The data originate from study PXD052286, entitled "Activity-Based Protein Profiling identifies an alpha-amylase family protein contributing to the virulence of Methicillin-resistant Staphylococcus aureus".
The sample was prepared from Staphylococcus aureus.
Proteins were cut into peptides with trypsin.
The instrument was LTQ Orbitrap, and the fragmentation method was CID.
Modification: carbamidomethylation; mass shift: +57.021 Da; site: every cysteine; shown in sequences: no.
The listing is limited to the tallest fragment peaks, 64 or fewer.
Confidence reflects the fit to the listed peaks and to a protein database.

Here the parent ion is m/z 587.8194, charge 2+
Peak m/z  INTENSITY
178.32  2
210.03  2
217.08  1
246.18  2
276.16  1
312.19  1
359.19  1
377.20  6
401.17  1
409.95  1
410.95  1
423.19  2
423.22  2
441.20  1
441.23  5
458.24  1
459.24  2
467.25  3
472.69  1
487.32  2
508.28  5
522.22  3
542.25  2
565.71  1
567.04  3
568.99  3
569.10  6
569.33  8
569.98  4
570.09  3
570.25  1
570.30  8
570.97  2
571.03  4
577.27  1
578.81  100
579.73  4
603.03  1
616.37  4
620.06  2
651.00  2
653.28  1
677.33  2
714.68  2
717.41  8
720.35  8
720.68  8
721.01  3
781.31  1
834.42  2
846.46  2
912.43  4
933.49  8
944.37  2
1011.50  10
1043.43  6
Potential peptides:
1. QLSETEQLVK, 99%
PTMs: none
Formula: C50H87N13O19
Error: +0.1 ppm
Matched intensity: 54%
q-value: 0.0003
Species: Staphylococcus aureus
Assignments:
- 578.81: precursor-H2O^2+
- 1011.50: b9-NH3
- 933.49: y8
- 717.41: y6
- 912.43: b8-NH3
- 616.37: y5
- 467.25: y8^2+
- 487.32: y4
- 846.46: y7
- 542.25: b5-NH3
- 246.18: y2
- 217.08: int(SE)
- 441.20: b4-NH3
- 458.24: y8-H2O^2+